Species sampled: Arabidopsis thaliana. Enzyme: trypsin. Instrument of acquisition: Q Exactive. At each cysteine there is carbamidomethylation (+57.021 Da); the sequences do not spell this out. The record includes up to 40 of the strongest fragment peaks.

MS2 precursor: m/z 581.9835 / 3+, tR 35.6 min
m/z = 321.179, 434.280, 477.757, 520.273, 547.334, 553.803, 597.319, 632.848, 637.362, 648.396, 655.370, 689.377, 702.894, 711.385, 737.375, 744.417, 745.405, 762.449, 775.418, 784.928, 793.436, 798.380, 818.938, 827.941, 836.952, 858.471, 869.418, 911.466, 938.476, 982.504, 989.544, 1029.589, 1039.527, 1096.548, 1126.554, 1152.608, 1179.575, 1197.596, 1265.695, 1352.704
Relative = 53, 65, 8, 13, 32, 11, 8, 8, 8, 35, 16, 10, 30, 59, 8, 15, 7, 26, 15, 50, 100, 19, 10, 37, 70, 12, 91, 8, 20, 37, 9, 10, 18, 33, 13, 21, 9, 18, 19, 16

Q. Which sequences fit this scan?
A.
1) ASYLRYDLNTIISSK (prob. 99%)

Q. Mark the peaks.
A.
| m/z | ion |
|---|---|
| 321.179 | y(3) |
| 648.396 | y(6) |
| 702.894 | y(12)-H2O^2+ |
| 784.928 | y(13)-NH3^2+ |
| 793.436 | y(13)^2+ |
| 827.941 | y(14)-H2O^2+ |
| 836.952 | y(14)^2+ |
| 869.418 | b(7) |
| 982.504 | b(8) |
| 1096.548 | b(9) |
| 1179.575 | b(10)-H2O |
| 1197.596 | b(10) |

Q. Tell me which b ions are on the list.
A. b7, b8, b9 and b10.